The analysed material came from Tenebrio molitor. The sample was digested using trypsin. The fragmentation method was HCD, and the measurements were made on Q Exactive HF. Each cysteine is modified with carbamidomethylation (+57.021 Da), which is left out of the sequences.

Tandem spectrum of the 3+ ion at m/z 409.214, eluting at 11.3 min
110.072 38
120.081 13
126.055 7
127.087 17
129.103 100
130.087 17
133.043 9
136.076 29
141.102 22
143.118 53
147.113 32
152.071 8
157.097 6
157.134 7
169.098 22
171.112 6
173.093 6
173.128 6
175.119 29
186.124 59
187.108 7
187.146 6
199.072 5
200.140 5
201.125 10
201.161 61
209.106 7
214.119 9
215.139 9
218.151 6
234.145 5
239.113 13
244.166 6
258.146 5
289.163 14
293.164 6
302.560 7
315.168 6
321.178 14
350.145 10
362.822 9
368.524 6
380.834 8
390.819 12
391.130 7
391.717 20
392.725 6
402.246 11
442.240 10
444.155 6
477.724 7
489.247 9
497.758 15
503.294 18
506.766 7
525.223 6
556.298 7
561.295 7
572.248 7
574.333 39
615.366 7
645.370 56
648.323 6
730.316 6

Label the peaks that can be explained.
y1 +R (175.119); y2 +N (289.163); y3 +I (402.246); y4 +T (503.294); y5 +A (574.333); y6 +A (645.370); y7²⁺ +H (391.717); y8²⁺ +T (442.240); y9²⁺ +E (506.766); y10²⁺ +V (556.298); b2 +NV (214.119); y9-H2O²⁺ (497.758); a2 (186.124); a3 (315.168); imm H (110.072)

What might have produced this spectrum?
{"NVETHAATINR": "almost certain, 99%"}